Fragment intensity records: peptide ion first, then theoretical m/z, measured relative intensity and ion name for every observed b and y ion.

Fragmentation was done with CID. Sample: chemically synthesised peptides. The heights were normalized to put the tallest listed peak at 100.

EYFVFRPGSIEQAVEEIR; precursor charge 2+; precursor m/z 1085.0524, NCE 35
• (417.246 10%) [y3]
• (440.182 9%) [b3]
• (539.250 4%) [b4]
• (542.267 3%) [b9^2+]
• (546.288 3%) [y4]
• (587.309 3%) [y10^2+]
• (645.357 3%) [y5]
• (664.346 4%) [y12^2+]
• (686.318 3%) [b5]
• (716.394 11%) [y6]
• (727.359 1%) [b12^2+]
• (742.397 4%) [y13^2+]
• (762.878 5%) [b13^2+]
• (812.412 1%) [b14^2+]
• (815.931 4%) [y14^2+]
• (842.420 37%) [b6]
• (844.452 25%) [y7]
• (865.465 13%) [y15^2+]
• (938.999 9%) [y16^2+]
• (939.472 9%) [b7]
• (973.495 9%) [y8]
• (996.494 4%) [b8]
• (1020.531 79%) [y17^2+]
• (1173.611 6%) [y10]
• (1196.610 8%) [b10]
• (1230.632 8%) [y11]
• (1325.652 29%) [b11]
• (1327.685 100%) [y12]
• (1453.711 7%) [b12]
• (1524.748 7%) [b13]
• (1623.817 10%) [b14]
• (1729.923 13%) [y15]
• (1752.859 16%) [b15]
• (1881.902 36%) [b16]
• (1994.986 9%) [b17]

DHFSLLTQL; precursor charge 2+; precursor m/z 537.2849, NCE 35
• (253.093 2%) [b2]
• (260.160 18%) [y2]
• (357.184 3%) [b6^2+]
• (361.208 46%) [y3]
• (400.162 2%) [b3]
• (407.708 28%) [b7^2+]
• (471.738 78%) [b8^2+]
• (474.292 13%) [y4]
• (479.771 2%) [y8^2+]
• (487.194 4%) [b4]
• (587.376 3%) [y5]
• (600.278 15%) [b5]
• (713.362 100%) [b6]
• (814.409 40%) [b7]
• (821.477 3%) [y7]
• (942.468 28%) [b8]

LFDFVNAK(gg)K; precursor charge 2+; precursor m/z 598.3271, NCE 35
• (261.160 47%) [b2]
• (287.669 3%) [y4^2+]
• (337.203 2%) [y5^2+]
• (376.187 46%) [b3]
• (389.251 22%) [y2]
• (410.737 3%) [y6^2+]
• (460.288 23%) [y3]
• (468.251 18%) [y7^2+]
• (523.255 24%) [b4]
• (525.274 3%) [b8^2+]
• (541.785 74%) [y8^2+]
• (574.331 100%) [y4]
• (622.324 27%) [b5]
• (673.399 68%) [y5]
• (736.366 9%) [b6]
• (807.404 15%) [b7]
• (820.468 43%) [y6]
• (935.495 98%) [y7]
• (1049.542 3%) [b8]
• (1082.563 2%) [y8]

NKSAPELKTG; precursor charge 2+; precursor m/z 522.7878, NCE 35
• (177.087 8%) [y2]
• (243.145 34%) [b2]
• (305.182 19%) [y3]
• (330.177 14%) [b3]
• (370.701 2%) [b7^2+]
• (401.214 64%) [b4]
• (401.719 5%) [y8^2+]
• (418.266 31%) [y4]
• (434.748 10%) [b8^2+]
• (465.766 15%) [y9^2+]
• (485.272 61%) [b9^2+]
• (498.267 5%) [b5]
• (627.310 32%) [b6]
• (644.361 81%) [y6]
• (715.398 44%) [y7]
• (740.394 56%) [b7]
• (802.430 100%) [y8]
• (868.489 44%) [b8]

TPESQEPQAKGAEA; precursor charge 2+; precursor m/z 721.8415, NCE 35
• (219.098 2%) [y2]
• (328.150 8%) [b3]
• (337.677 1%) [y7^2+]
• (347.156 2%) [y4]
• (386.203 8%) [y8^2+]
• (415.182 5%) [b4]
• (450.725 3%) [y9^2+]
• (475.251 20%) [y5]
• (514.754 2%) [y10^2+]
• (543.241 15%) [b5]
• (546.288 14%) [y6]
• (548.767 4%) [b10^2+]
• (558.270 7%) [y11^2+]
• (577.278 8%) [b11^2+]
• (612.796 19%) [b12^2+]
• (671.318 27%) [y13^2+]
• (672.284 93%) [b6]
• (674.347 9%) [y7]
• (677.318 49%) [b13^2+]
• (769.336 3%) [b7]
• (771.400 100%) [y8]
• (897.395 24%) [b8]
• (900.442 29%) [y9]
• (968.432 29%) [b9]
• (1028.501 7%) [y10]
• (1096.527 16%) [b10]
• (1115.533 20%) [y11]
• (1153.548 3%) [b11]
• (1224.585 22%) [b12]
• (1244.575 5%) [y12]

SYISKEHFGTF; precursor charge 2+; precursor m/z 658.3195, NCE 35
• (251.103 44%) [b2]
• (267.134 8%) [y2]
• (324.155 5%) [y3]
• (364.187 16%) [b3]
• (423.211 6%) [b7^2+]
• (433.214 6%) [y7^2+]
• (451.219 20%) [b4]
• (471.224 12%) [y4]
• (476.730 12%) [y8^2+]
• (496.745 14%) [b8^2+]
• (525.256 9%) [b9^2+]
• (533.272 100%) [y9^2+]
• (575.780 50%) [b10^2+]
• (579.314 5%) [b5]
• (608.283 22%) [y5]
• (614.803 16%) [y10^2+]
• (708.356 11%) [b6]
• (737.325 19%) [y6]
• (845.415 59%) [b7]
• (865.420 25%) [y7]
• (952.452 100%) [y8]
• (992.484 20%) [b8]
• (1049.505 8%) [b9]
• (1065.536 38%) [y9]
• (1150.553 3%) [b10]